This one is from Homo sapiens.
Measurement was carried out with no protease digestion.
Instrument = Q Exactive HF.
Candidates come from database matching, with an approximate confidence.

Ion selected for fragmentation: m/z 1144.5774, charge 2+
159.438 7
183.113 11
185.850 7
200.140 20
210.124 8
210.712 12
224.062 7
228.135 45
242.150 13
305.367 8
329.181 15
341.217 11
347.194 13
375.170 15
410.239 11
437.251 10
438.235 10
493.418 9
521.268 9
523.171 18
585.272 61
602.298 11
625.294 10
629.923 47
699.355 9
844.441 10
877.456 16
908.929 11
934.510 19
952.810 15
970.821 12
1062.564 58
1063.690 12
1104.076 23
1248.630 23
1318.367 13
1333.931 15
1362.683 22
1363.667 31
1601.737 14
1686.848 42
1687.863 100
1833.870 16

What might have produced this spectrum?
QVLNM[+15.9949]PNLNADQRNGFIQSL
Confidence: 0.98

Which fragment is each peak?
200.140  a_2+
210.124  b_2-H2O+
228.135  b_2+
242.150  internal IQ
329.181  y_3-H2O+
341.217  b_3+
347.194  y_3+
375.170  internal LNM[+15.9949]
437.251  b_4-H2O+
438.235  b_4-NH3+
585.272  b_5-NH3+
602.298  b_5+
625.294  internal PNLNAD
699.355  b_6+
908.929  y_16-NH3++
934.510  y_8+
1062.564  y_9+
1248.630  y_11+
1362.683  y_12+
1686.848  y_15+
1833.870  y_16+